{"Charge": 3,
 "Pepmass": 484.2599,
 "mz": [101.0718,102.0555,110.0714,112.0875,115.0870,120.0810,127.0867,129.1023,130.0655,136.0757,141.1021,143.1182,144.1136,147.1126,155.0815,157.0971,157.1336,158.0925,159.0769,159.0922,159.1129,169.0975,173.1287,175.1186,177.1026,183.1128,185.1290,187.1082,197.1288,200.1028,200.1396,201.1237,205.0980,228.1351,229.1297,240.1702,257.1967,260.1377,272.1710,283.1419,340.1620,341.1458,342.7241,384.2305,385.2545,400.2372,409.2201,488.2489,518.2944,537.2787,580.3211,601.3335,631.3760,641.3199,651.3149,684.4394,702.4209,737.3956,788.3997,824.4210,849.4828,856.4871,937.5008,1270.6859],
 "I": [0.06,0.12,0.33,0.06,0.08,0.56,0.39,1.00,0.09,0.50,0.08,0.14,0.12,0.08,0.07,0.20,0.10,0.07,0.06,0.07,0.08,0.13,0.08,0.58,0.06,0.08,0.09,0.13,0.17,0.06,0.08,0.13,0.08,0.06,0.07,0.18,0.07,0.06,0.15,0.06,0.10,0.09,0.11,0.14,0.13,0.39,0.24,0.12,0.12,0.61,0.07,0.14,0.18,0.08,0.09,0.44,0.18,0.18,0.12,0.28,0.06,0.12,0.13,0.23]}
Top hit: GVEGK[Carbamyl]ISTVQYAR
Confidence: moderate
Close rivals: [Carbamyl]-GVEGKISTVQYAR [very low]
Positional isomers that this scan does not fully resolve.
Protein: CTP synthase (pyrG, Q9HXZ4)
Position in protein: 356-368
Species: Pseudomonas aeruginosa
Observed mass: 1449.758 Da
Assignments (best match): y1 at 175.1186, y3 at 409.2201, y4 at 537.2787, y6 at 737.3956, y7 at 824.4210, y8 at 937.5008, b2 at 157.0971, y1-NH3 at 158.0925, y2-NH3 at 229.1297, a2 at 129.1023, immonium Q at 101.0718, immonium E at 102.0555, immonium R-NH3 at 112.0875, immonium Y at 136.0757

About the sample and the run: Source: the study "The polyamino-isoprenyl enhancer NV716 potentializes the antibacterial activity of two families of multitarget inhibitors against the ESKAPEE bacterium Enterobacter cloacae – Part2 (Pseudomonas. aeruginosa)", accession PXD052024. The sample was obtained from Pseudomonas aeruginosa BWHPSA046. Lysate (1 mg/mL) incubated with CyC32yne 200 µM or DMSO overnight; click reaction with desthiobiotin-PEG3-azide; acetone precipitation; streptavidin enrichment; in-gel trypsin digestion; nanoLC-MS/MS on Q Exactive Plus (HCD). Sample conditions: strain: PAO1; material: total cell lysate; extract: streptavidin enrichment of desthiobiotin-clicked proteins. Proteins were cut into peptides with trypsin. Mass spectrometer used: Q Exactive Plus. Fragment m/z values are singly charged equivalents where a charge could be assigned, and as recorded otherwise.